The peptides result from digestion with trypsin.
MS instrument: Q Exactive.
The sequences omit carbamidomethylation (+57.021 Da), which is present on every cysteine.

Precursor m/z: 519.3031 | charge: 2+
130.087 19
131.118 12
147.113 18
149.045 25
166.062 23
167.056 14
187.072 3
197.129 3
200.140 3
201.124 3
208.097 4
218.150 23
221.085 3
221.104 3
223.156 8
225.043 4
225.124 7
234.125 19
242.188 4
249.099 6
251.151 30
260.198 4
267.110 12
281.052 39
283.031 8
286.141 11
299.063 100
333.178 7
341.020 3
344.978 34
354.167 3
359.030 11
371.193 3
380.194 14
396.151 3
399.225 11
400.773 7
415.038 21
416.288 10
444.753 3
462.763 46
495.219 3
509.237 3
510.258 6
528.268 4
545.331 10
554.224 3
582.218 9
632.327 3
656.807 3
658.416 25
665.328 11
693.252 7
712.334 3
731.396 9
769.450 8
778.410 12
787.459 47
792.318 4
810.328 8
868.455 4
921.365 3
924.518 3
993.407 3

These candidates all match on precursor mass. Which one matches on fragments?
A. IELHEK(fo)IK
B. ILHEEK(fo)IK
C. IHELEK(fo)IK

Choice C, IHELEK(fo)IK. Number of matched b and y ions: 7 for A, 7 for B and 11 for C.

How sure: 0.90
Fragment annotation: 130.087 y1-NH3 | 147.113 y1 | 223.156 a2 | 242.188 y2-H2O | 251.151 b2 | 260.198 y2 | 380.194 b3 | 399.225 internal LEK(fo) | 416.288 y3 | 462.763 y7++ | 509.237 internal HELE | 528.268 internal ELEK(fo) | 545.331 y4 | 658.416 y5 | 769.450 y6-H2O | 778.410 b6 | 787.459 y6 | 924.518 y7